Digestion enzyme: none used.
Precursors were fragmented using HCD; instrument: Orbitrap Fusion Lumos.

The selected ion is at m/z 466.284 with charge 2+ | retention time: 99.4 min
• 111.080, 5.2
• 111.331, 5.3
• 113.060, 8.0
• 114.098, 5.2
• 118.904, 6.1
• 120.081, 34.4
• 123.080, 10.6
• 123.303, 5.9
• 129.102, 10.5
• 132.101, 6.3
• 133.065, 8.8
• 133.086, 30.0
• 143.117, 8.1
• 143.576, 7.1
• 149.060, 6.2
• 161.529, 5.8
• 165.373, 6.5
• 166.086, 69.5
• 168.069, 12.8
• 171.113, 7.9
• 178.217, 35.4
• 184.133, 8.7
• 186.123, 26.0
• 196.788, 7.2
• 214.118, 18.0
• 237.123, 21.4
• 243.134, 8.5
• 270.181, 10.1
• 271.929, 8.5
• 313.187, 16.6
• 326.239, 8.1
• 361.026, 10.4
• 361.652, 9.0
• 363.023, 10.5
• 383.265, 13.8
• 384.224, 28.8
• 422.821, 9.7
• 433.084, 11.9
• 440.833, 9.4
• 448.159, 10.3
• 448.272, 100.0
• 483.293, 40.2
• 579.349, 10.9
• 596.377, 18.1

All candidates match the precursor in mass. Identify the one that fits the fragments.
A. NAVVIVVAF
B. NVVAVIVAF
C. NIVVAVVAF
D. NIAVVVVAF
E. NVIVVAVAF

Option B. Number of matched b and y ions: 4 for A, 7 for B, 3 for C, 3 for D and 4 for E.

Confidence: almost certain
Ions assigned: 120.081 = F immonium, 166.086 = y1, 186.123 = a2, 214.118 = b2, 237.123 = y2, 270.181 = internal-VVA, 313.187 = b3, 383.265 = internal-VAVI, 384.224 = b4, 483.293 = b5, 579.349 = b6-NH3, 596.377 = b6